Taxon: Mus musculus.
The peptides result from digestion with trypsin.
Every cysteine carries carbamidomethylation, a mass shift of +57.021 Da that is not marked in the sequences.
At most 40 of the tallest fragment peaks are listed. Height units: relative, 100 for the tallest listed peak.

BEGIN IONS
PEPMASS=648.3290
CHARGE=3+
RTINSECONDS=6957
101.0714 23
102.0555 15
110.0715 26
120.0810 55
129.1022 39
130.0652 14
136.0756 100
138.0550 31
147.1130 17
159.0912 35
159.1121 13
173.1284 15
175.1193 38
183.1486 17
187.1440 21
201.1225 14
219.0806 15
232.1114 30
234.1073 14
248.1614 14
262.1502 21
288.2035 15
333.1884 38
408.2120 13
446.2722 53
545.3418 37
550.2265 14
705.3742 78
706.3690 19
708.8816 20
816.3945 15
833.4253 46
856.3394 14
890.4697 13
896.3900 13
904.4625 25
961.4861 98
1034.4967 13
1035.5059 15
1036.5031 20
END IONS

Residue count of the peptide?
Residues: 18.

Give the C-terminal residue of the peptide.
Arginine (R).

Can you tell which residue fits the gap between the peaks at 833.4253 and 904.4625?
They sit 71.0372 apart, and that matches alanine (A) (residue mass 71.0371).

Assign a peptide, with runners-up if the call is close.
AM[Oxidation]TTFLSTLGAQCVIASR (very strong)

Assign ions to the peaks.
  175.1193 y1
  262.1502 y2
  333.1884 y3
  446.2722 y4
  545.3418 y5
  705.3742 y6
  833.4253 y7
  904.4625 y8
  961.4861 y9
  219.0806 b2
  816.3945 y7-NH3
  408.2120 y7-H2O^2
  550.2265 b5-H2O
  173.1284 LS-CO internal
  201.1225 LS internal
  101.0714 imm(Q)
  120.0810 imm(F)

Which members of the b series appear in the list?
b2.

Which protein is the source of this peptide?
2,4-dienoyl-CoA reductase [(3E)-enoyl-CoA-producing], mitochondrial (Decr1, Q9CQ62), residues 74 to 91.